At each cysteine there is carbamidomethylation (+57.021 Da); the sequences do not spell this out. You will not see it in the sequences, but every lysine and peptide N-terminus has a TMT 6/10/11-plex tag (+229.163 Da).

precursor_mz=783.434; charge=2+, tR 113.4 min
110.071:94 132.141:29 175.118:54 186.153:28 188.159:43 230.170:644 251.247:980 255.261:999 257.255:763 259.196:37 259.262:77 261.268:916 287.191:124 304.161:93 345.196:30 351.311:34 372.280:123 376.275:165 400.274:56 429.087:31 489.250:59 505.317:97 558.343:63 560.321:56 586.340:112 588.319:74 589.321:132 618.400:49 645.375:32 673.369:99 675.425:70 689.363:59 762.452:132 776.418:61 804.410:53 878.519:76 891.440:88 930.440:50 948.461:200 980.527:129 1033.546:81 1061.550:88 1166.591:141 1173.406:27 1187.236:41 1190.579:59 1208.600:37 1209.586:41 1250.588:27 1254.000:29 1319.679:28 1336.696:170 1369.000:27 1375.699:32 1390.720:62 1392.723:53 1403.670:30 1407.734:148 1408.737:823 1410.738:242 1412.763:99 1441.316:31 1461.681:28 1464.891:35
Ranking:
  GIGESMSGLEK - 99%
Modified residues: only the fixed ones
Protein: Peroxin-19 (MGAL_10B046529, A0A8B6H8H9)
Position in protein: 769-779
Species: Mytilus galloprovincialis
Measured neutral mass: 1564.853 Da
Fragment matches:
110.071 94 unassigned
132.141 29 unassigned
175.118 54 unassigned
186.153 28 unassigned
188.159 43 unassigned
230.170 644 cleaved tag
251.247 980 unassigned
255.261 999 unassigned
257.255 763 unassigned
259.196 37 a1
259.262 77 unassigned
261.268 916 unassigned
287.191 124 b1
304.161 93 unassigned
345.196 30 unassigned
351.311 34 unassigned
372.280 123 a2
376.275 165 y1
400.274 56 b2
429.087 31 unassigned
489.250 59 unassigned
505.317 97 y2
558.343 63 a4
560.321 56 unassigned
586.340 112 b4
588.319 74 unassigned
589.321 132 unassigned
618.400 49 y3
645.375 32 a5
673.369 99 b5
675.425 70 y4
689.363 59 unassigned
762.452 132 y5
776.418 61 a6
804.410 53 b6
878.519 76 unassigned
891.440 88 b7
930.440 50 unassigned
948.461 200 b8
980.527 129 y7
1033.546 81 a9
1061.550 88 b9
1166.591 141 y9
1173.406 27 unassigned
1187.236 41 unassigned
1190.579 59 b10
1208.600 37 unassigned
1209.586 41 unassigned
1250.588 27 unassigned
1254.000 29 unassigned
1319.679 28 unassigned
1336.696 170 unassigned
1369.000 27 unassigned
1375.699 32 unassigned
1390.720 62 unassigned
1392.723 53 unassigned
1403.670 30 unassigned
1407.734 148 unassigned
1408.737 823 unassigned
1410.738 242 unassigned
1412.763 99 unassigned
1441.316 31 unassigned
1461.681 28 unassigned
1464.891 35 unassigned

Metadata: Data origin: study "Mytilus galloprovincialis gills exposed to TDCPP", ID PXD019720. Sample origin: Mytilus galloprovincialis. Protease used: trypsin. Instrument used: LTQ Orbitrap Elite.